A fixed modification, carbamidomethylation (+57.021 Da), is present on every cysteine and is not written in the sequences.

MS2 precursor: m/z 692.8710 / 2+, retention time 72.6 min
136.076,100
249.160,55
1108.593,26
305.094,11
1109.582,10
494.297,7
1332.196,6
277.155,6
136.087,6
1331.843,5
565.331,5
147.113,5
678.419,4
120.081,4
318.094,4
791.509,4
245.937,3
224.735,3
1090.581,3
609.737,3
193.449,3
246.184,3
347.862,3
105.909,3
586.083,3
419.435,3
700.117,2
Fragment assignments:
mz,ion
120.08,F immonium
136.08,Y immonium
147.11,y(1)
246.18,y(2)
249.16,a(2)
277.16,b(2)
318.09,int SDD
494.30,y(4)
565.33,y(5)
678.42,y(6)
791.51,y(7)
1090.58,y(10)-H2O
1108.59,y(10)
Match: YLSDDLLATFVK - 99%
Modifications: none
Elemental formula: C65H101N13O20
Monoisotopic mass: 1383.7286 Da
Mass error: -0.8 ppm
Intensity explained: 78%
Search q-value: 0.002
Source protein: TATA-binding protein interacting (TIP20) domain-containing protein (SMACR_07972, A0A8S8ZMD9)
Species: Sordaria macrospora
Precursor neutral mass: 1383.727 Da
Cleavage: one end was not made by the enzyme

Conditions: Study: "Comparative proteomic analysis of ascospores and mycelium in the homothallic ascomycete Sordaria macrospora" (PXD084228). The sample under study is from Sordaria macrospora. Sample conditions: genotype: wild type; medium: SWG medium. Digested with trypsin. Fragment spectra were generated by HCD and measured on Q Exactive HF.